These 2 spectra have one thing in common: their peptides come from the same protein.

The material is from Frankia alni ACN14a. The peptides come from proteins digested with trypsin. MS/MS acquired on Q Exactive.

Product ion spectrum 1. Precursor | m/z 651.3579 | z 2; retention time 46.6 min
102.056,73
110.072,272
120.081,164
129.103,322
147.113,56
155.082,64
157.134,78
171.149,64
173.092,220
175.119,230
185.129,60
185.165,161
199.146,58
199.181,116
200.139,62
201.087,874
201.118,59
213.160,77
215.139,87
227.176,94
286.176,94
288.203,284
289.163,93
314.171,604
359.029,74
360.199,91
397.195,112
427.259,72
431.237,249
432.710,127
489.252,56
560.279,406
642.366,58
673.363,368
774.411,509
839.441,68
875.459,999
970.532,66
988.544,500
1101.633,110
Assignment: AEILTTIEAAGGR
P(correct): 99%
Close rivals: none found
Peaks accounted for:
- 102.056: E immonium
- 173.092: a2
- 175.119: y1
- 199.181: int(IL-28)
- 201.087: b2
- 215.139: int(LT)
- 227.176: int(IL)
- 286.176: a3
- 289.163: y3
- 314.171: b3
- 360.199: y4
- 427.259: b4
- 431.237: y5
- 560.279: y6
- 673.363: y7
- 774.411: y8
- 875.459: y9
- 970.532: y10-18
- 988.544: y10
- 1101.633: y11

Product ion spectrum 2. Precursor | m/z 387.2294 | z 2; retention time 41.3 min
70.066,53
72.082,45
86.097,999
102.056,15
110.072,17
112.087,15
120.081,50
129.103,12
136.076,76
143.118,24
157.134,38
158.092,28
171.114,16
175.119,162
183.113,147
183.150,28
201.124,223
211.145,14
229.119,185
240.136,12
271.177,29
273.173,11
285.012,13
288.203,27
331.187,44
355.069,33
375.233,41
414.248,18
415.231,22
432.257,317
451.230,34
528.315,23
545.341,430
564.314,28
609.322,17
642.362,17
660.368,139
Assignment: LDLGSLR
P(correct): 99%
Close rivals: none found
Peaks accounted for:
- 86.097: L/I immonium
- 112.087: R-17 immonium
- 143.118: int(LG-28)
- 158.092: y1-17
- 171.114: int(LG)
- 175.119: y1
- 201.124: a2
- 229.119: b2
- 271.177: y2-17
- 273.173: y5^2
- 288.203: y2
- 375.233: y3
- 414.248: y4-18
- 415.231: y4-17
- 432.257: y4
- 528.315: y5-17
- 545.341: y5
- 642.362: y6-18
- 660.368: y6

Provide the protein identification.
DUF3710 domain-containing protein (FRAAL2081, Q0RP05).

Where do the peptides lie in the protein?
LDLGSLR (51-57), AEILTTIEAAGGR (108-120).

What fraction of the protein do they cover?
20 of 237 residues, which is 8%.